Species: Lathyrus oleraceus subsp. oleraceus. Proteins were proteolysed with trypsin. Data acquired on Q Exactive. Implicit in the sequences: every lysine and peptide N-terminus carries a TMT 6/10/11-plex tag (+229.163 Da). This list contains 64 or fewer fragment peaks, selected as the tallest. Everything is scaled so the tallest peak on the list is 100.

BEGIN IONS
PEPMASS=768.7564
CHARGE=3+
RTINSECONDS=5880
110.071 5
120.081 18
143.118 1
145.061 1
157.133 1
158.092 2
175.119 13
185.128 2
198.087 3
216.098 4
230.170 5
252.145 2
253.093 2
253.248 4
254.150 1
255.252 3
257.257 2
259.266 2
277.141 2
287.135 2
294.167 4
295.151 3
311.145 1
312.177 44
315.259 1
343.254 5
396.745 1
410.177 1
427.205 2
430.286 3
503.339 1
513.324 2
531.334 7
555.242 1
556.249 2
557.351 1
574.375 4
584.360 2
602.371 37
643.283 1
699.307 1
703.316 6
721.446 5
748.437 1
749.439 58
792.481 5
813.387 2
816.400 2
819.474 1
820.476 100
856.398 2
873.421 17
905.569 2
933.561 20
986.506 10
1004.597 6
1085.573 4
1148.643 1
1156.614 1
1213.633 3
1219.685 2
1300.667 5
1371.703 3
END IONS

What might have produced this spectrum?
LSTAFAIASGAVLGLFEDHR
Match probability: 99%
Also possible: none found

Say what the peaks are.
H immonium	110.071
F immonium	120.081
SG internal	145.061
AI-CO internal	157.133
y(1)-NH3	158.092
y(1)	175.119
AI internal	185.128
ASG-H2O internal	198.087
ASG internal	216.098
tag ion	230.170
DH internal	253.093
ASGA internal	287.135
y(2)-H2O	294.167
y(2)-NH3	295.151
y(2)	312.177
a(1)	315.259
b(1)	343.254
y(3)-NH3	410.177
y(3)	427.205
b(2)	430.286
a(3)	503.339
b(3)-H2O	513.324
b(3)	531.334
y(4)	556.249
a(4)	574.375
b(4)-H2O	584.360
b(4)	602.371
y(5)	703.316
a(5)	721.446
b(5)	749.439
a(6)	792.481
y(6)	816.400
b(6)	820.476
y(7)-NH3	856.398
y(7)	873.421
a(7)	905.569
b(7)	933.561
y(8)	986.506
b(8)	1004.597
y(9)	1085.573
b(10)	1148.643
y(10)	1156.614
y(11)	1213.633
b(11)	1219.685
y(12)	1300.667
y(13)	1371.703

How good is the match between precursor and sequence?
Against the calculated m/z of 768.7565, the error is -0.1 ppm.

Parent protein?
Cytosol aminopeptidase domain-containing protein (KIW84_040262, A0A9D4X719, Pisum sativum), residues 200 to 219.

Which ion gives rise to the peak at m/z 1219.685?
That's b(11) at m/z 1219.685, in other words the first 11 residues (LSTAFAIASGA), charge 1+.

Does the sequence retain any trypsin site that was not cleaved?
Count: 0.